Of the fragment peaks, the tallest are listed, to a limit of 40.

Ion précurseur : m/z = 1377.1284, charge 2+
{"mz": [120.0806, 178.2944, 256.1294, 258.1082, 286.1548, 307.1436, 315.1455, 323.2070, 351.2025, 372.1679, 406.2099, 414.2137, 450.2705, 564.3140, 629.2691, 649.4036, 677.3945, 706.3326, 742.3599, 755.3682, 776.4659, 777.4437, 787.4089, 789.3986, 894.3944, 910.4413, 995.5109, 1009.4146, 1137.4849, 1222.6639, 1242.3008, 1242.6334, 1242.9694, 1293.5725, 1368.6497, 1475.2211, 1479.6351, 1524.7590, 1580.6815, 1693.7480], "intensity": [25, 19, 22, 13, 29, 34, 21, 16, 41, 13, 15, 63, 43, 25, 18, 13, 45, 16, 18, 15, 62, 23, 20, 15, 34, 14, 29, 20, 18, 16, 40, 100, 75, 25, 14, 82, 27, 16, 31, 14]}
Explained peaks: 307.1436 [y2 +C[Carbamidomethyl]K], 406.2099 [y3 +V], 706.3326 [y5 +NW], 894.3944 [y7 +GM], 1009.4146 [y8 +D], 1137.4849 [y9 +Q], 1293.5725 [y11 +GV], 1479.6351 [y13 +GE], 1580.6815 [y14 +T], 286.1548 [b2 +VW], 414.2137 [b3 +Q]
Hits: {"VWQIQSC[Carbamidomethyl]SALTGEGVQDGMNWVC[Carbamidomethyl]K": 0.99}
Mods: carbamidomethylation on C7 and carbamidomethylation on C23
Formula: C117H181N33O38S3
Theoretical neutral mass: 2752.2407 Da
Precursor error: +0.5 ppm
Explained intensity: 26%
Cleavages seen: 11 of 23
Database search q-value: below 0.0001
Source protein: ADP-ribosylation factor-like protein 3 (Arl3, Q9WUL7)
Precursor neutral mass: 2752.242 Da

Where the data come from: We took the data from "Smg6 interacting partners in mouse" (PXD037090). The sample derives from Mus musculus. Sample details: material: chromatoid body from testis; genotype: Smg6 germ-cell conditional knockout (Ngn3-Cre); extract: DDX4 immunoprecipitation (chromatoid body isolation). Proteins were digested with trypsin. Peptides were fragmented with HCD and the spectra were recorded on LTQ Orbitrap Elite.